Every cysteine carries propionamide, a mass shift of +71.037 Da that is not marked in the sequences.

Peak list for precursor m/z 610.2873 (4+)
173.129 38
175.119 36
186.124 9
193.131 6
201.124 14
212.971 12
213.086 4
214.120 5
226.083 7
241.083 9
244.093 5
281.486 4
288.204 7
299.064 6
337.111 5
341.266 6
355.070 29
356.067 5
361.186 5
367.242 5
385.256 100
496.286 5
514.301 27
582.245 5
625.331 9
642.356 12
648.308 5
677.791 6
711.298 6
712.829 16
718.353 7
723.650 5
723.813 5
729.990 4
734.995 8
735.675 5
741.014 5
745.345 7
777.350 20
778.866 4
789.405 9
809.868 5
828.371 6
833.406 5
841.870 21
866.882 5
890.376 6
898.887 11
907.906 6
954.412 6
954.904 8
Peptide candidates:
#1 SLEDHEAM(+15.99)RPLEEENQEPLR [99%]
Formula: C100H160N30O39S | Monoisotopic mass: 2437.1180 Da | Cleavages seen: 12 of 19 | Species: Bos taurus | Neutral mass: 2437.120 Da
Marked peaks: 173.129 a_2, 175.119 y_1, 193.131 y_3++, 201.124 b_2, 226.083 EN-H2O internal, 244.093 EN internal, 288.204 y_2, 385.256 y_3, 496.286 y_4-H2O, 514.301 y_4, 582.245 b_5, 625.331 y_5-NH3, 642.356 y_5, 648.308 b_11++, 711.298 b_6, 712.829 b_12++, 777.350 b_13++, 841.870 b_14++, 890.376 b_15-NH3++, 898.887 b_15++, 954.412 b_16-NH3++

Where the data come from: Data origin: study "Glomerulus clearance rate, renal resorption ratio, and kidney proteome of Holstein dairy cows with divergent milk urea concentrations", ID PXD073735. The sample comes from Bos taurus. Experimental condition: strain: German Holstein; material: kidney cortex and medulla; medium: total mixed ration, 15% crude protein. Proteins were cut into peptides with trypsin. Measured on Q Exactive HF.